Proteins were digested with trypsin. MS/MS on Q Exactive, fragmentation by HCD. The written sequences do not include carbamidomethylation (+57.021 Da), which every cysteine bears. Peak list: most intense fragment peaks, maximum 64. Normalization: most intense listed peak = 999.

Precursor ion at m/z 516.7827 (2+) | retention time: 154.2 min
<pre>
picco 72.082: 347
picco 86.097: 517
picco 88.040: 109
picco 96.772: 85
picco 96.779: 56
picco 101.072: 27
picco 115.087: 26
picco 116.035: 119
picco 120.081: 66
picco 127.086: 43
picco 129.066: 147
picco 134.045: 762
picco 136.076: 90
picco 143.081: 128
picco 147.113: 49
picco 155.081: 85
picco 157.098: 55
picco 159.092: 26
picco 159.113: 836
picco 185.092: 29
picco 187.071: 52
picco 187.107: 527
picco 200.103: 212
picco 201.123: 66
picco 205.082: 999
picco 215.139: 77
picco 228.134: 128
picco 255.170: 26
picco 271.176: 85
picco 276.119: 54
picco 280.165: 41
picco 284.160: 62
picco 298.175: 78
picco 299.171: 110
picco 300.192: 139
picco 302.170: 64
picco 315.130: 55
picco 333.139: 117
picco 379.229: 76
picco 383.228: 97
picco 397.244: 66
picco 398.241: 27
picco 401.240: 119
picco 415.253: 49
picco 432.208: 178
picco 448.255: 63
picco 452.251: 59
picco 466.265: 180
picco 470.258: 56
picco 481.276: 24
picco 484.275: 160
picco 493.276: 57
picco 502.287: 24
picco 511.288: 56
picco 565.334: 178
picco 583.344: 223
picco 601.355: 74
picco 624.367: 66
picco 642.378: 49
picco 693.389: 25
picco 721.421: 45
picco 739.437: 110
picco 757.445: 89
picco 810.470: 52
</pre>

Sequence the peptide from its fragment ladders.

Precursor m/z 516.7827, charge 2+, neutral mass 1031.551 Da.

Take water plus a proton (19.018) as the start and read the y series from the C-terminus:
y1 134.045: +115.027 = D
y2 205.082: +71.037 = A
y3 276.119: +71.037 = A
y4 333.139: +57.020 = G
y5 432.208: +99.069 = V
Step from the final y ion to the whole peptide (MH+): 600.35 = a gap that this step does not resolve

b series, N-terminal end first, starting from the mass of a proton (1.007):
b2 187.107: +186.100 = a gap consistent with S + V
b3 300.192: +113.085 = L/I
b4 401.240: +101.048 = T
b5 502.287: +101.047 = T
b6 601.355: +99.068 = V
b? 757.445: +156.090 = a gap consistent with R, or G + V
Taking water and the last b ion from MH+ leaves 257.10 = a gap consistent with A + W, or C(+57.02) + P, or E + Q

Partial sequence: <gap 186.100>LTTVVGAAD. L is written for L/I.

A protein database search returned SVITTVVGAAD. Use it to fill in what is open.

186.100 Da is SV, whose residues add up to 186.100.
Its calculated mass is 1031.550 Da, and the precursor gives 1031.551.

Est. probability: 99%
Fragment matches:
- y2, 205.08
- a2, 159.11
- y1, 134.05
- b2, 187.11
- L/I immonium, 86.10
- V immonium, 72.08
- b6-H2O, 583.34
- GAA internal, 200.10
- y5, 432.21
- b5-H2O, 484.28
- GA internal, 129.07
- b3, 300.19
- AA internal, 143.08
- VGA internal, 228.13
- b4, 401.24
- y1-H2O, 116.04
- y4, 333.14
- b8-H2O, 739.44
- VGAA internal, 299.17
- D immonium, 88.04
- b4-H2O, 383.23
- b8, 757.45
- IT internal, 215.14
- b6, 601.36
- TV internal, 201.12
- TTV internal, 302.17
- TTV-H2O internal, 284.16
- VG internal, 157.10
- y4-H2O, 315.13
- y3, 276.12
- b9-H2O, 810.47
- y2-H2O, 187.07
- VITT internal, 415.25
- GA-CO internal, 101.07
- AA-CO internal, 115.09
- b5, 502.29